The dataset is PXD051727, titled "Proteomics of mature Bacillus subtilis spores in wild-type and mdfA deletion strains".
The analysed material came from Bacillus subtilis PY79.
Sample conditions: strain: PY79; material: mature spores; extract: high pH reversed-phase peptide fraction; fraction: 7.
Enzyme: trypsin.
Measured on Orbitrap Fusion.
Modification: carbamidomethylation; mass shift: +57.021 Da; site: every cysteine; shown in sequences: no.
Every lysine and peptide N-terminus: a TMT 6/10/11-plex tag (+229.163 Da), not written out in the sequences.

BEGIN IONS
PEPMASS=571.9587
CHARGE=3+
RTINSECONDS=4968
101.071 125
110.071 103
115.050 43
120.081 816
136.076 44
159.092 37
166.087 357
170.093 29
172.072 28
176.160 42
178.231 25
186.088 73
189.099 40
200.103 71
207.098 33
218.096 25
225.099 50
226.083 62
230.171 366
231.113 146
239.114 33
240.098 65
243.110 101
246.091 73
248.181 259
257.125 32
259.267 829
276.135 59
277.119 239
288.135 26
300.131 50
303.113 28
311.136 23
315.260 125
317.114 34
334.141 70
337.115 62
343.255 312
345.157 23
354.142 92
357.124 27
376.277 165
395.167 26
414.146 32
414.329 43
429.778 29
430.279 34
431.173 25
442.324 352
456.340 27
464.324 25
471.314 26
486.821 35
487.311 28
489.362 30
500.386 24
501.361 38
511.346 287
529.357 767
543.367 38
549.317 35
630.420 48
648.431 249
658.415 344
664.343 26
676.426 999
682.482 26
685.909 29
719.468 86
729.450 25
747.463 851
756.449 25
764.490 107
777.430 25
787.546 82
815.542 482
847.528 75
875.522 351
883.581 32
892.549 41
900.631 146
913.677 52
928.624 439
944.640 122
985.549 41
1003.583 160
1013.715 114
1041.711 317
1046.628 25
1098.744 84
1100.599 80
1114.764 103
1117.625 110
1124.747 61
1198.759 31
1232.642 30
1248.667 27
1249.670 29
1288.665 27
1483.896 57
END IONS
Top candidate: LVSFAQQNMGGGQF picked at isotope +1
Certainty: probable
PTMs: only the fixed ones
Molecular formula: C73[13C]4H118N19[15N]O22S
Calculated monoisotopic mass: 1711.8555 Da
Measured neutral mass: 1712.854 Da (M+1 peak)
Order not fixed by the main ion series: G10-Q13
Explained peaks:
* 166.087 = y1 +F
* 343.255 = b1 +L
* 442.324 = b2 +V
* 529.357 = b3 +S
* 676.426 = b4 +F
* 747.463 = b5 +A
* 875.522 = b6 +Q
* 1003.583 = b7 +Q
* 1117.625 = b8 +N
* 1248.667 = b9 +M
* 276.135 = y2-18
* 277.119 = y2-17
* 334.141 = y3-17
* 511.346 = b3-18
* 658.415 = b4-18
* 729.450 = b5-18
* 1100.599 = b8-17
* 1288.665 = b10-17
* 315.260 = a1
* 414.329 = a2
* 501.361 = a3
* 648.431 = a4
* 719.468 = a5
* 847.528 = a6
* 115.050 = internal GG
* 172.072 = internal GGG
* 186.088 = internal GQ
* 200.103 = internal AQ
* 218.096 = internal NM-28
* 243.110 = internal QN
* 246.091 = internal NM
* 257.125 = internal QQ
* 300.131 = internal GGGQ
* 303.113 = internal NMG
* 431.173 = internal QNMG
* 101.071 = immonium Q
* 120.081 = immonium F
* 230.171 = tag ion
* 1249.670 = b9 13C